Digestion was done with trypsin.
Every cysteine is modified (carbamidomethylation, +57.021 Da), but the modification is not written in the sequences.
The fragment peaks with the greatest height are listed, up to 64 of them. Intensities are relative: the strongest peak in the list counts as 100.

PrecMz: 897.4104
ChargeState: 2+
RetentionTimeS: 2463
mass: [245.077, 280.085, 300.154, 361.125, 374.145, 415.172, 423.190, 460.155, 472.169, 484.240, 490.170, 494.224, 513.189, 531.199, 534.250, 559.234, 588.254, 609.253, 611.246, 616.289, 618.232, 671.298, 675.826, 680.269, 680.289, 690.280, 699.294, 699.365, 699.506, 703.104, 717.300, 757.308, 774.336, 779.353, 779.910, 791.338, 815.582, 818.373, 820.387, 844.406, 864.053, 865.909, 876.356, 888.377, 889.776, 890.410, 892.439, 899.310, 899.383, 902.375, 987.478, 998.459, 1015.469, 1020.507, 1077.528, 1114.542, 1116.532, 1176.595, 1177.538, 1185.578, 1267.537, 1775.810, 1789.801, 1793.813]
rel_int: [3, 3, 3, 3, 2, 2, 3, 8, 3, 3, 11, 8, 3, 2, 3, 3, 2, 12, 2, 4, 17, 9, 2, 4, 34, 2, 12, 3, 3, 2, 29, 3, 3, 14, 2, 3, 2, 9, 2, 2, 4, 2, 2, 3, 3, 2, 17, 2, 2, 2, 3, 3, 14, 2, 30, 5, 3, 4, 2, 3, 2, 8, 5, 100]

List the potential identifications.
SASDEQVGQLVADAM[Oxidation]EK
Confidence: 0.99

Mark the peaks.
245.08 [DE internal]; 423.19 [y3+]; 472.17 [b5-H2O+]; 490.17 [b5+]; 494.22 [y4+]; 609.25 [y5+]; 616.29 [y6-CH4SO+]; 618.23 [b6+]; 680.29 [y6+]; 699.29 [b7-H2O+]; 717.30 [b7+]; 757.31 [b8-NH3+]; 774.34 [b8+]; 779.35 [y7+]; 818.37 [y15++]; 892.44 [y8+]; 902.38 [b9+]; 998.46 [b10-NH3+]; 1015.47 [b10+]; 1020.51 [y9+]; 1077.53 [y10+]; 1114.54 [b11+]; 1176.60 [y11+]; 1185.58 [b12+]; 1793.81 [precursor+]